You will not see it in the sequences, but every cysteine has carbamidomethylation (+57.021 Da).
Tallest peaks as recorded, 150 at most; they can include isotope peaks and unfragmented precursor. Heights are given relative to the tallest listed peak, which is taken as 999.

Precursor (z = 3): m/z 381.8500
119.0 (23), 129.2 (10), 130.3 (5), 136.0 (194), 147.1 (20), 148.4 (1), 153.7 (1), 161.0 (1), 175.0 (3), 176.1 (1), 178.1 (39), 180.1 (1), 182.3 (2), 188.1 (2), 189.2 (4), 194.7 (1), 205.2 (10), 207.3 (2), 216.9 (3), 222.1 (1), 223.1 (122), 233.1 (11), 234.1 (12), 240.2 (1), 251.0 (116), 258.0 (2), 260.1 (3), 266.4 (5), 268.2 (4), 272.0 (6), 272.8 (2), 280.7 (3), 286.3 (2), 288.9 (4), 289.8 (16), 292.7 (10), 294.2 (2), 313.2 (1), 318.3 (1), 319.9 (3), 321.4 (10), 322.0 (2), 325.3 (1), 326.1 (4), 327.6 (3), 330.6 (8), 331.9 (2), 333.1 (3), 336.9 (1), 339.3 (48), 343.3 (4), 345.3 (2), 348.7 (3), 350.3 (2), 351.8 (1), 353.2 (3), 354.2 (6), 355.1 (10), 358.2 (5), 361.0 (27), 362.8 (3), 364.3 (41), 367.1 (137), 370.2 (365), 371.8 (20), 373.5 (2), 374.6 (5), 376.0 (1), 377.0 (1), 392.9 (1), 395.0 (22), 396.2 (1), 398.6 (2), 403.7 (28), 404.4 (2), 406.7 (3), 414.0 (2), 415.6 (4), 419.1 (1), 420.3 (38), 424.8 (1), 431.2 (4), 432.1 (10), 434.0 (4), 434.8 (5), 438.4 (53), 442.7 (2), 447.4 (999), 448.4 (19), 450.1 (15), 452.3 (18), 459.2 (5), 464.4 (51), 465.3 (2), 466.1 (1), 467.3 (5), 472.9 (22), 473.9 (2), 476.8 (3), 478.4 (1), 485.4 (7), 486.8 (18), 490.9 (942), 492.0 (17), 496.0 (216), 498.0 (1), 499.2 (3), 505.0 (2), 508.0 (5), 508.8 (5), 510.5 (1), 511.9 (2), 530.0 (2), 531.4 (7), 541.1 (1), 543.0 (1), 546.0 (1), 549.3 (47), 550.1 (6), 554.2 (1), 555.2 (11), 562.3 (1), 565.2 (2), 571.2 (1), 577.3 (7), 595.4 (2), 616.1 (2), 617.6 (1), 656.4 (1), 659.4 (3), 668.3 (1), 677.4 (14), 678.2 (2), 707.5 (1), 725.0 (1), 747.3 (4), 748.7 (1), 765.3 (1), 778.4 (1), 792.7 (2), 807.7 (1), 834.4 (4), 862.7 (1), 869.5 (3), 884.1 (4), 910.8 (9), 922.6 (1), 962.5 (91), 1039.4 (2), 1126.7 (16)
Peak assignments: y3 +CLK = 420.3, y4 +E = 549.3, y5^2 +K = 339.3, y6^2 +E = 403.7, y7^2 +S = 447.4, y8^2 +S = 490.9, b2 +YS = 251.0, y7-18^2 = 438.4, y8-18 = 962.5, a2 = 223.1, immonium Y = 136.0
Putative IDs:
#1 YSSEKECLK (prob. 0.99)
PTMs: only the fixed ones
Elemental formula: C48H78N12O18S
Monoisotopic mass: 1142.5278 Da
Precursor error: +0.3 ppm
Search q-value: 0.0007
Protein match: Kunitz-type serine protease inhibitor A (NCL1_58485, A0A8X6TP97)
Position in protein: 66-74
Organism: Nephila pilipes
Order not shown by the fragments: C7-K9

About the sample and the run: Origin (species): Nephila pilipes. The digestion used trypsin. MS instrument: LTQ Orbitrap. The fragment scans are low resolution (about ±0.5 m/z).